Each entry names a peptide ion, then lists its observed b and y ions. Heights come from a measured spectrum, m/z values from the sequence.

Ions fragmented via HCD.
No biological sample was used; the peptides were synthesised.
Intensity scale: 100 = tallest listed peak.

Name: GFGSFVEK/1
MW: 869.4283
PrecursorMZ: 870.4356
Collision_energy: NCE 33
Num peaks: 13
147.1128 40 y1
205.0972 33 b2
262.1186 28 b3
276.1554 67 y2
349.1506 50 b4
375.2238 100 y3
496.2191 48 b5
522.2922 64 y4
595.2875 22 b6
609.3243 21 y5
666.3457 50 y6
724.3301 11 b7
813.4141 8 y7

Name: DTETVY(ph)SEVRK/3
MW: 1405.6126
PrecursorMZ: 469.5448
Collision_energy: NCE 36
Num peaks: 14
147.1128 14 y1
201.6448 1 y3 2+
217.0819 23 b2
303.2139 16 y2
309.6821 4 y5 2+
402.2823 36 y3
431.1969 51 y6 2+
480.7311 39 y7 2+
531.2550 15 y8 2+
531.3250 16 y4
618.3569 67 y5
861.3866 100 y6
960.4550 17 y7
1061.5027 2 y8

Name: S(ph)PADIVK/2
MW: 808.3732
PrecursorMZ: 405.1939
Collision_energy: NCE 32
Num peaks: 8
147.1128 83 y1
246.1812 49 y2
265.0584 1 b2
321.6947 100 y6 2+
359.2653 27 y3
474.2922 69 y4
545.3293 84 y5
642.3821 68 y6

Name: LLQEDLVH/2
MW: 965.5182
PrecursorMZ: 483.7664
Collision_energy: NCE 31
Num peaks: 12
156.0768 100 y1
227.1754 27 b2
255.1452 36 y2
355.2340 4 b3
368.2292 13 y3
370.6823 6 y6 2+
427.2243 3 y7 2+
483.2562 28 y4
599.3035 5 b5
612.2988 40 y5
740.3574 45 y6
853.4414 19 y7

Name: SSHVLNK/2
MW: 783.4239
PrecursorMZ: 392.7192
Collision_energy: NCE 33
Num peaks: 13
147.1128 45 y1
175.0713 7 b2
261.1557 40 y2
305.6872 53 y5 2+
312.1302 100 b3
349.2032 16 y6 2+
374.2398 31 y3
411.1987 53 b4
473.3082 35 y4
524.2827 14 b5
610.3671 14 y5
638.3256 3 b6
697.3992 3 y6

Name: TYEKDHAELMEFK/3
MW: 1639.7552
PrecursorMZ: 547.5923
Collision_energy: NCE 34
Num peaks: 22
147.1128 64 y1
265.1183 34 b2
294.1812 100 y2
387.6745 11 b6 2+
423.2238 13 y3
434.2177 3 y7 2+
487.7143 25 b8 2+
502.7471 15 y8 2+
544.2563 17 b9 2+
554.2643 28 y4
560.2606 15 y9 2+
624.3081 27 y10 2+
637.2828 5 b5
667.3484 31 y5
688.8294 54 y11 2+
770.3610 24 y12 2+
774.3417 6 b6
796.3909 35 y6
867.4280 32 y7
974.4214 9 b8
1004.4870 18 y8
1218.5459 4 b10

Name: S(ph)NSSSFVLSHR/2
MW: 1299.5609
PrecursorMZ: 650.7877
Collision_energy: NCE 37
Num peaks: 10
175.1190 60 y1
282.0486 8 b2
312.1779 16 y2
399.2099 68 y3
512.2939 100 y4
611.3624 73 y5
758.4308 71 y6
845.4628 86 y7
932.4948 75 y8
1019.5269 28 y9

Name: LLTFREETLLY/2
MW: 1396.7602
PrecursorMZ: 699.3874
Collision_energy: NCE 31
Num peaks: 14
182.0812 53 y1
227.1754 19 b2
295.1652 38 y2
328.2231 3 b3
495.7664 12 b8 2+
552.3084 3 b9 2+
631.3926 2 b5
889.4778 11 b7
923.4833 2 y7
990.5255 50 b8
1070.5516 3 y8
1103.6095 100 b9
1171.5994 17 y9
1216.6936 28 b10

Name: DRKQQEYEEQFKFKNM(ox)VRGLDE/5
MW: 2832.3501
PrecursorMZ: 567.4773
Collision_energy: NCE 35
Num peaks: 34
148.0604 100 y1
263.0874 25 y2
264.6481 14 b4 2+
272.1353 15 b2
328.6774 9 b5 2+
376.1714 4 y3
393.1987 15 b6 2+
400.2303 16 b3
474.7303 15 b7 2+
475.2240 10 y8 2+
500.5940 2 y12 3+
528.2889 15 b4
539.2516 29 b8 2+
543.2802 3 y13 3+
586.2812 5 b13 3+
589.2940 13 y5
603.7729 18 b9 2+
612.8057 16 y10 2+
628.9795 6 b14 3+
629.3086 6 y15 3+
656.3475 21 b5
666.9938 3 b15 3+
667.8022 14 b10 2+
676.8532 14 y11 2+
683.6630 3 y16 3+
688.3624 11 y6
750.3874 6 y12 2+
785.3900 7 b6
835.3978 3 y7
878.9380 4 y14 2+
948.4534 3 b7
949.4407 5 y8
1077.5358 5 y9
1206.5386 2 b9

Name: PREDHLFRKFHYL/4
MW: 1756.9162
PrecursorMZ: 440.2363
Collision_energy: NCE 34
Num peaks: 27
132.1019 19 y1
192.1055 1 b3 2+
249.6190 14 b4 2+
254.1611 16 b2
295.1652 18 y2
318.1484 27 b5 2+
351.1859 1 b8 3+
374.6905 7 b6 2+
383.2037 10 b3
420.9048 2 y9 3+
432.2242 2 y3
442.9070 1 b10 3+
459.2472 2 y10 3+
488.5934 100 b11 3+
498.2307 94 b4
505.7822 13 y7 2+
526.2752 4 b8 2+
542.9478 8 b12 3+
562.3242 9 y8 2+
590.3227 5 b9 2+
630.8536 2 y9 2+
635.2896 25 b5
663.8569 4 b10 2+
732.3864 8 b11 2+
748.3737 2 b6
895.4421 1 b7
1010.5571 2 y7

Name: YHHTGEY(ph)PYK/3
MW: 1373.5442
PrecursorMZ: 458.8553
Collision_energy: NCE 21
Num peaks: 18
147.1128 28 y1
270.1217 6 b4 2+
298.6324 8 b5 2+
301.1295 13 b2
363.1537 19 b6 2+
407.2289 30 y3
418.6649 17 y6 2+
438.1884 27 b3
469.1888 33 y7 2+
484.6685 43 b7 2+
533.1949 15 b8 2+
537.7183 32 y8 2+
606.2477 100 y9 2+
614.7266 19 b9 2+
650.2585 20 y4
779.3011 7 y5
836.3226 8 y6
968.3298 21 b7